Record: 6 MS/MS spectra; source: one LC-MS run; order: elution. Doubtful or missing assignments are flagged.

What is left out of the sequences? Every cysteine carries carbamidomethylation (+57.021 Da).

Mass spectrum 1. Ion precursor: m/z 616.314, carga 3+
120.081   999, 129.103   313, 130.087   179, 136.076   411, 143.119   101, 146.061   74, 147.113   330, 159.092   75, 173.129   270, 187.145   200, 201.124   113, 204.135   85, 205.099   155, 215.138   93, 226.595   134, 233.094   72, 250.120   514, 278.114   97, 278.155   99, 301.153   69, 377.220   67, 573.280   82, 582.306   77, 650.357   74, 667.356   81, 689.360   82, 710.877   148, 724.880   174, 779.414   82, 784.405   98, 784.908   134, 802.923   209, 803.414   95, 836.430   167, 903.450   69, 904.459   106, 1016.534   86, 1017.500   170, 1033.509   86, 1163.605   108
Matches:
- NYFSGLFLCRPTGQGK selected as M+2 - 99%
PTMs: only the fixed ones
Intensity explained: 58%
Backbone bonds with an ion: 8 of 15
Fragment assignments:
147.113,y1
204.135,y2
903.450,y8
1016.534,y9
1163.605,y10
582.306,y10^2
667.356,y12^2
710.877,y13^2
784.405,y14^2
278.114,b2
129.103,y1-18
130.087,y1-17
250.120,a2
120.081,Imm-F
136.076,Imm-Y
784.908,y14^2 13C
904.459,y8 13C

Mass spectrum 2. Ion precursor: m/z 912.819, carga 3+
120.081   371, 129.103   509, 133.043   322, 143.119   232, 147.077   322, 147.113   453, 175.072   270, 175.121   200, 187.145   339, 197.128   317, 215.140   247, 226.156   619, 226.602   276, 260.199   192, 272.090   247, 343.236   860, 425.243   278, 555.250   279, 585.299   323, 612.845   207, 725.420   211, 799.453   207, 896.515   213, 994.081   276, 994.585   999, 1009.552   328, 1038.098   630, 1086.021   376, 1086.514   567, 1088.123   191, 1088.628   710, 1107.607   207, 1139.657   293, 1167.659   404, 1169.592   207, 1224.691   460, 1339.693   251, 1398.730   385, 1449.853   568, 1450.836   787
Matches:
- SSDNGTTSPVVEIPKPASVAVEEVPVK - 90%
PTMs: none
Intensity explained: 33%
Backbone bonds with an ion: 8 of 26
Species: Arabidopsis thaliana
Fragment assignments:
147.113,y1
343.236,y3
799.453,y7
1224.691,y12
612.845,y12^2
1449.853,y14
725.420,y14^2
994.081,y19^2
1088.123,y21^2
175.072,b2
129.103,y1-18
272.090,b3-18
147.077,a2
425.243,PVVE internal

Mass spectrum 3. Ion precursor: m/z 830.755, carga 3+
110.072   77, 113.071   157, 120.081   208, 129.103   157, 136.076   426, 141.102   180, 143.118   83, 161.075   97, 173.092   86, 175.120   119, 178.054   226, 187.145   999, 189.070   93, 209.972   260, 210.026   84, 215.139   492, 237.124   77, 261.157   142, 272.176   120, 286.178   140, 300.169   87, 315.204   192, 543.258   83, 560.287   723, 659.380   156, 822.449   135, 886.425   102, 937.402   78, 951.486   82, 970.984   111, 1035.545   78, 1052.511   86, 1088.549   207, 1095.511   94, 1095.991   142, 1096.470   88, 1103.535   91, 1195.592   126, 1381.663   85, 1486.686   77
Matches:
- TLATYGINAVCTHLGCVVPW(ox)NK - 35%
- another sequence or form - 65%
Fragment assignments:
261.157,y2
560.287,y4
1088.549,y9
1486.686,y12
970.984,y17^2
1052.511,y18^2
215.139,b2
286.178,b3
129.103,y1-18
543.258,y4-17
187.145,a2
173.092,AT internal
110.072,Imm-H
136.076,Imm-Y

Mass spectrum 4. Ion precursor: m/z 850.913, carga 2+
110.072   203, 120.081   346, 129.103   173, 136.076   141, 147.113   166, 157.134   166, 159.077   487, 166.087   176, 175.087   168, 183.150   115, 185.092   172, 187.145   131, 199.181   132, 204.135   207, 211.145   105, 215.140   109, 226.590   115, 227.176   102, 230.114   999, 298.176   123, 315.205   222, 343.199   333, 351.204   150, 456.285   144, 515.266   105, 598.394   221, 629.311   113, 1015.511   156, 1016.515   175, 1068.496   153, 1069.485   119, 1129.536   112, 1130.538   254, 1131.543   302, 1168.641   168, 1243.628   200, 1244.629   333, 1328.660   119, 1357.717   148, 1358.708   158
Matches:
- TEDQRSRAANHETGK selected as M+1 - 40%
- ASGGIDSDRTLGYMTR selected as M+1 - 20%
- another sequence or form - 40%
Different peptides fit this precursor.
Fragment assignments, assuming the first:
147.113,y1
204.135,y2
1015.511,b9
1129.536,b10
129.103,y1-18
110.072,Imm-H
1016.515,b9 13C
1130.538,b10 13C
1131.543,b10 13C2

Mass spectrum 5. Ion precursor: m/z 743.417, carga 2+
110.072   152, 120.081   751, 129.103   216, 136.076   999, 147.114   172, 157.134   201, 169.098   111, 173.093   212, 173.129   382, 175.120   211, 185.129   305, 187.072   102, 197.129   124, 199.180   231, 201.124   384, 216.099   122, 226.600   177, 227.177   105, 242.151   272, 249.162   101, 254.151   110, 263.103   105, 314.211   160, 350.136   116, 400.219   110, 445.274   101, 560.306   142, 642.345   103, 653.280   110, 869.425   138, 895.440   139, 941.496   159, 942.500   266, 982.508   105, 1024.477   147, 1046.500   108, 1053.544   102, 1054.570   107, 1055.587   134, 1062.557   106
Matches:
- IASQLELGEIQLAT - 85%
- another sequence or form - 15%
PTMs: none
Intensity explained: 17%
Backbone bonds with an ion: 5 of 13
Species: Arabidopsis thaliana
Fragment assignments:
185.129,b2
400.219,b4
642.345,b6
941.496,b9
1054.570,b10
173.093,y2-18
254.151,b3-18
157.134,a2

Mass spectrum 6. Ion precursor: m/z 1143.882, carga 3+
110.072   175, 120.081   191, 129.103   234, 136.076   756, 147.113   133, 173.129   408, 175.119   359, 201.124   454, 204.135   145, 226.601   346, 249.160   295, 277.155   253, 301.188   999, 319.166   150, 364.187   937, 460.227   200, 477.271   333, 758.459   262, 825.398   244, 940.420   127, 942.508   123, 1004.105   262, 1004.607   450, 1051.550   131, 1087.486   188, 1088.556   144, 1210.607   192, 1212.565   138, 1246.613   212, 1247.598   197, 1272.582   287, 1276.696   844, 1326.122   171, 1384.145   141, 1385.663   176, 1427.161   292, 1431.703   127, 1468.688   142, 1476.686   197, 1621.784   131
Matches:
- SIYIVSDGTGWTAEHAVNAALGQFDYCLVDR selected as M+1 - 90%
PTMs: only the fixed ones
Intensity explained: 52%
Backbone bonds with an ion: 12 of 30
Fragment assignments:
175.119,y1
825.398,y6
940.420,y7
1087.486,y8
1272.582,y10
1385.663,y11
1326.122,y24^2
1427.161,y26^2
1476.686,y27^2
201.124,b2
364.187,b3
477.271,b4
1384.145,b26^2
173.129,a2
249.160,IY-28 internal
277.155,IY internal
110.072,Imm-H
120.081,Imm-F
136.076,Imm-Y

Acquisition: In terms of species, the sample is from Arabidopsis thaliana. Recorded for this sample: strain: Col-0; genotype: wild type; treatment: 15N metabolic labelling. Digest: trypsin. Instrument: Orbitrap Exploris 240, HCD.